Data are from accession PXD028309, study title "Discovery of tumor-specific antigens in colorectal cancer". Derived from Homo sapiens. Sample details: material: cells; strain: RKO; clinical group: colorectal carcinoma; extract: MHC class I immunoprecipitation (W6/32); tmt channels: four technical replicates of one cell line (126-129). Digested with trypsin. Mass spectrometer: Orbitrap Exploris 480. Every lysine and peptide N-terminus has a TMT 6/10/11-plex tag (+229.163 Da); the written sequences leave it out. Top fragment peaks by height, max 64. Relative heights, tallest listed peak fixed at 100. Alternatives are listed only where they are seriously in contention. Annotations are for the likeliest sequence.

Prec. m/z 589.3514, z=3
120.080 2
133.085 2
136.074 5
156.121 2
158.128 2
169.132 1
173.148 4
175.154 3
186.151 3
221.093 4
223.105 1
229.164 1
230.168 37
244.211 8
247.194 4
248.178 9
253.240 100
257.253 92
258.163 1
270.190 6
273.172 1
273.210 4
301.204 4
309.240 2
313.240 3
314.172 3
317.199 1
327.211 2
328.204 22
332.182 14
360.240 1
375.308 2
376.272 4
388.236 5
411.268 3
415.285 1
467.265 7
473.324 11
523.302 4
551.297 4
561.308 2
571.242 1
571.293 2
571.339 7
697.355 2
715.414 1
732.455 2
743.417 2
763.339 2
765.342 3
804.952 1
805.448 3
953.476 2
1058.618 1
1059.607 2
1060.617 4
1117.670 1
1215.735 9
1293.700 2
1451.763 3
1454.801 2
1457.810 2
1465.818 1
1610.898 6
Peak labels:
136.074 immonium Y
230.168 intact tag
273.210 a1
301.204 b1
360.240 a2
376.272 y1
388.236 b2
473.324 y2
523.302 a3
551.297 b3
1215.735 y8
1293.700 b9
1465.818 y10
Suggested sequence: ASYPSGSGKPK
Chance of being right: 0.90
PTMs: only the fixed ones; Formula: C71[13C]12H135N16[15N]3O22; Monoisotopic mass: 1765.0343 Da; Error: -1.1 ppm; Intensity explained: 21%; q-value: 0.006; Protein: AMP deaminase 2 (AMPD2, Q01433); Location: 2-12; Residues the ladder does not order: P4-K9